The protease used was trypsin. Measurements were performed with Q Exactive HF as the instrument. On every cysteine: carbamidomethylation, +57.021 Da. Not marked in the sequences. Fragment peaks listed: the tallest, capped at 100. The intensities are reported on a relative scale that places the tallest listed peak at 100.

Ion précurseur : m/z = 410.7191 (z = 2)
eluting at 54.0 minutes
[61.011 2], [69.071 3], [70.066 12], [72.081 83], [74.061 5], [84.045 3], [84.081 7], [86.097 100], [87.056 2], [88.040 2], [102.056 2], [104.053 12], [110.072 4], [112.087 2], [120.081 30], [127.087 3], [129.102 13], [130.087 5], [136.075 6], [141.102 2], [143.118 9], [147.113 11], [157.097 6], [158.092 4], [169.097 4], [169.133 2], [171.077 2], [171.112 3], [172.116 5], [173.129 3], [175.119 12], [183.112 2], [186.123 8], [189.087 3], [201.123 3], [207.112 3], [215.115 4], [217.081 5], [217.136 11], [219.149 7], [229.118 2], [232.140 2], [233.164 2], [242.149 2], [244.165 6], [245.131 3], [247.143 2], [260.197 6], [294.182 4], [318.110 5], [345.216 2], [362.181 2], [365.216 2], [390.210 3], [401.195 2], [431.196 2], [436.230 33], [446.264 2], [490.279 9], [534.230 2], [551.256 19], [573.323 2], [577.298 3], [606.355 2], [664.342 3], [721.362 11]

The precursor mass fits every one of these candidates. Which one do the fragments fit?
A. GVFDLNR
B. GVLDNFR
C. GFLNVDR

Candidate B, GVLDNFR. Count of matched b and y ions: 3 for A, 5 for B and 1 for C.

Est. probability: 85%
Marked peaks: 72.08 imm. V; 86.10 imm. L/I; 87.06 imm. N; 88.04 imm. D; 112.09 imm. R-NH3; 120.08 imm. F; 129.10 a2; 157.10 b2; 158.09 y1-NH3; 175.12 y1; 201.12 internal LD-CO; 229.12 internal LD; 436.23 y3; 534.23 y4-NH3; 551.26 y4; 664.34 y5